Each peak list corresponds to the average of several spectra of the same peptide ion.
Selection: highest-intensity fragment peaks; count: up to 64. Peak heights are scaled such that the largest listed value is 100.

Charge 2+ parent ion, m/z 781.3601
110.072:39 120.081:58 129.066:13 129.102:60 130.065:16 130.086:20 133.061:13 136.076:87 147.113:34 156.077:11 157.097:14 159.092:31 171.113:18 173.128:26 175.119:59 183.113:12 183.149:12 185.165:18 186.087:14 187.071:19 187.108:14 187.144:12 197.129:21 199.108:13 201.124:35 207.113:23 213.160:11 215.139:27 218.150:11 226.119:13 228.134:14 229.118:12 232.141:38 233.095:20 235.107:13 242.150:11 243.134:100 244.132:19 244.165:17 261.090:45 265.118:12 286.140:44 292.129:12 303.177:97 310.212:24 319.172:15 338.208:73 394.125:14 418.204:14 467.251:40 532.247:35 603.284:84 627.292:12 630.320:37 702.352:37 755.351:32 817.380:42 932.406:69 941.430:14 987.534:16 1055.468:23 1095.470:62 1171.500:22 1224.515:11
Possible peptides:
#1 Q[Gln->pyro-Glu]LLEYDDVANDQR | near certain, 99%
Mods: cyclisation to pyroglutamate on Q1
Matched intensity: 54%
Bonds covered: 10 of 12
What each peak is:
* 136.076 = immonium Y
* 171.113 = internal-VA
* 175.119 = y1+
* 186.087 = internal-AN
* 197.129 = a2+
* 207.113 = b2-H2O+
* 215.139 = internal-LE-CO
* 243.134 = internal-LE
* 244.132 = internal-LE isotope
* 286.140 = internal-DVA
* 303.177 = y2+
* 310.212 = a3+
* 338.208 = b3+
* 394.125 = internal-YDD
* 418.204 = y3+
* 467.251 = b4+
* 532.247 = y4+
* 603.284 = y5+
* 702.352 = y6+
* 817.380 = y7+
* 932.406 = y8+
* 941.430 = b8-H2O+
* 1095.470 = y9+
* 1224.515 = y10+

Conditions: The biological source of the sample is Escherichia coli. Fragmentation technique: HCD.